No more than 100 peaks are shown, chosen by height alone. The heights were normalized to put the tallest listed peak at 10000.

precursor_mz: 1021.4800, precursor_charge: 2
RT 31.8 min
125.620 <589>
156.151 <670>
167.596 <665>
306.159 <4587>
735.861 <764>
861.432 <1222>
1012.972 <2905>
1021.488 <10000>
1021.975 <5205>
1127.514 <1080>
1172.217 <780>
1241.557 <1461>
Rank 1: ALEEETKNHEAQIQDMR - 90%
Modified residues: none
Formula: C83H136N26O32S
Precursor error: -3.9 ppm
Matched intensity: 74%
Bonds covered: 5 of 16
Protein: Myosin-10 (MYH10, P35580)
Stretches of unproven order: A1-E5, T6-K7, H9-E10, A11-D15, M16-R17
Annotation:
306.159 → y2
861.432 → y7
1127.514 → y9
1241.557 → y10
735.861 → y12++
1012.972 → parent-NH3++
1021.488 → parent++

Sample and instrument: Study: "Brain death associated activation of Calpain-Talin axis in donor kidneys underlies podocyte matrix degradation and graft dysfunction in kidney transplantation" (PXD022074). This one is from Homo sapiens. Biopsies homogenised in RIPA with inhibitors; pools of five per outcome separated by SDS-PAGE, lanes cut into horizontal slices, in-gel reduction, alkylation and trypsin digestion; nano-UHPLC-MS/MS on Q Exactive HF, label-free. The protein sample was treated with trypsin for digestion. Mass spectrometer used: Q Exactive HF.